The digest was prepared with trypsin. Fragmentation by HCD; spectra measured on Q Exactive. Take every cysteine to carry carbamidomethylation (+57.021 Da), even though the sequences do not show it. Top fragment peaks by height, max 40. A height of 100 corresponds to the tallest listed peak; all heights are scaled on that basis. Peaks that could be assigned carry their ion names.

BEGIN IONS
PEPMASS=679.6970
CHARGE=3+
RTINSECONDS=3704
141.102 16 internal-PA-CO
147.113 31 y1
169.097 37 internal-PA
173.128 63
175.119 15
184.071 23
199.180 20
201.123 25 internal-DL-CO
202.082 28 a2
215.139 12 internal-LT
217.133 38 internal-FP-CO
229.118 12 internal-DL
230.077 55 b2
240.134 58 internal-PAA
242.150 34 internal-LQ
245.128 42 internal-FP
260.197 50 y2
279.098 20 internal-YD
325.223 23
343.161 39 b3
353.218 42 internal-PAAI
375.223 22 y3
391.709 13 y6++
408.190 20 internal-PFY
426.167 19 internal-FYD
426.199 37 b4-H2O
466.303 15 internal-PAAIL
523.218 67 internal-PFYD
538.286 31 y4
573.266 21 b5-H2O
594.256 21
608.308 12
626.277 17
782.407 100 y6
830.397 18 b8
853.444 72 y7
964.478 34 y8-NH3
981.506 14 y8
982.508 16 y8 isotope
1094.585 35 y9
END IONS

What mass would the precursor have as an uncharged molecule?
2036.069 Da = 3 × (m/z − 1.00728).

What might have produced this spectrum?
NDLTFPAAILQAPFYDLK
Estimated confidence: 0.99

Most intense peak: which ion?
The ion y6 gives the peak at m/z 782.407; it corresponds to the last 6 residues (PFYDLK), charge 1+.

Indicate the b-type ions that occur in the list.
b2, b3 and b8.

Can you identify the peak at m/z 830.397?
m/z 830.397 is identified as b8, representing the first 8 residues (NDLTFPAA), charge 1+.